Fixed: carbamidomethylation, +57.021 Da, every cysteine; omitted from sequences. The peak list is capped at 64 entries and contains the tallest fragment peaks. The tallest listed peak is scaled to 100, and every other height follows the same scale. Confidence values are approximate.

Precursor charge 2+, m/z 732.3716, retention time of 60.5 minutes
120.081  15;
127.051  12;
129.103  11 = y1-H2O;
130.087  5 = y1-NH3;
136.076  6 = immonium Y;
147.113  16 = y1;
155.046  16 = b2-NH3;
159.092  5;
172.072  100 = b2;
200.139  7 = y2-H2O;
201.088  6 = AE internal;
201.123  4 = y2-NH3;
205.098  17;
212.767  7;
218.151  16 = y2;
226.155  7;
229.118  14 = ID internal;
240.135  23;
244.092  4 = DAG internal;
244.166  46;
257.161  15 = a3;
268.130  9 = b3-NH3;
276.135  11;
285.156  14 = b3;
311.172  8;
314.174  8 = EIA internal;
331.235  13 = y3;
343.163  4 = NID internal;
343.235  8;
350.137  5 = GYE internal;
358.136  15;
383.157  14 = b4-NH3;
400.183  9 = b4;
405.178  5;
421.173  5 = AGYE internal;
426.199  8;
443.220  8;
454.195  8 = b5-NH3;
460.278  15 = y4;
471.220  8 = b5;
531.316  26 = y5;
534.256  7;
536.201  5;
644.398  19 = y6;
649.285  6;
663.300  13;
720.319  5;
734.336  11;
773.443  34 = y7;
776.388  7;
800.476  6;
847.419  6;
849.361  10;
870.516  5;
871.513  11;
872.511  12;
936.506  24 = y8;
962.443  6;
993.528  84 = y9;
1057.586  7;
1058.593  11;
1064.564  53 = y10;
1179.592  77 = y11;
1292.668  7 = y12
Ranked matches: {"GNIDAGYEIAEIAK": "99%"}
Mods: none | Protein: chitinase (chia.6, F1QJL0)

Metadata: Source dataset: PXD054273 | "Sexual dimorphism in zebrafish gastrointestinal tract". Species of origin: Danio rerio. Conditions of this sample: material: gastrointestinal tract. The protein sample was treated with trypsin for digestion. Spectra from Q Exactive HF, fragmentation method HCD.